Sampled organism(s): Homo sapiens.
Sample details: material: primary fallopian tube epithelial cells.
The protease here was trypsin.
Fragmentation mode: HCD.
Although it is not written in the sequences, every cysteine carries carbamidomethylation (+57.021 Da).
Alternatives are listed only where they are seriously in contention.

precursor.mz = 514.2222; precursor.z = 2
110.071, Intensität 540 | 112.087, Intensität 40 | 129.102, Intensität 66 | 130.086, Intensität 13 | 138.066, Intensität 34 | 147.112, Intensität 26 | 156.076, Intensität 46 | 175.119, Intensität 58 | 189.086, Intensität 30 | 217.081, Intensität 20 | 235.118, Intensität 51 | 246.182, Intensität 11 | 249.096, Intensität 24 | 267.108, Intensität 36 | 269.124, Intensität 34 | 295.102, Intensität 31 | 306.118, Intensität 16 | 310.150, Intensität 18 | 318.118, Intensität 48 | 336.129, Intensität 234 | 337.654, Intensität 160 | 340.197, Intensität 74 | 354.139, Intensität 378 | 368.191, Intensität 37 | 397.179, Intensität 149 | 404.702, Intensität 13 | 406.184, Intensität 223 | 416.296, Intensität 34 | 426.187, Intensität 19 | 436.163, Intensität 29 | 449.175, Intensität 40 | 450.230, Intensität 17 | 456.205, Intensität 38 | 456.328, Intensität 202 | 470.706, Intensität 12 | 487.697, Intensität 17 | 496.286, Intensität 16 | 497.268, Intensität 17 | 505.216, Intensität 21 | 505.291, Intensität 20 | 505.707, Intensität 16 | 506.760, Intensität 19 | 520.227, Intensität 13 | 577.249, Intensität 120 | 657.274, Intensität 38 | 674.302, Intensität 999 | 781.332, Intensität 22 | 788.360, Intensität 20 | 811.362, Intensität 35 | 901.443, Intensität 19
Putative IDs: {"SEHPGACNR": 0.99}
PTMs: only the fixed ones; Molecular formula: C39H62N16O15S; Calculated mass: 1026.4301 Da; Error: -0.3 ppm; Explained intensity: 73%; Bond coverage: 6 of 8; Source protein: Tumor necrosis factor receptor superfamily member 10A (TNFRSF10A, O00220); Position in protein: 139-147; Protein's organism: Homo sapiens; Residues the ladder does not order: A6-N8
Peaks accounted for: 110.071 imm(H) | 112.087 imm(R-NH3) | 175.119 y1 | 189.086 a2 | 217.081 b2 | 235.118 internal HP | 249.096 internal EH-H2O | 267.108 internal EH | 336.129 b3-H2O | 337.654 y6^2+ | 354.139 b3 | 406.184 y7^2+ | 470.706 y8^2+ | 505.216 parent-H2O^2+ | 505.707 parent-NH3^2+ | 520.227 y4 | 577.249 y5 | 657.274 y6-NH3 | 674.302 y6 | 811.362 y7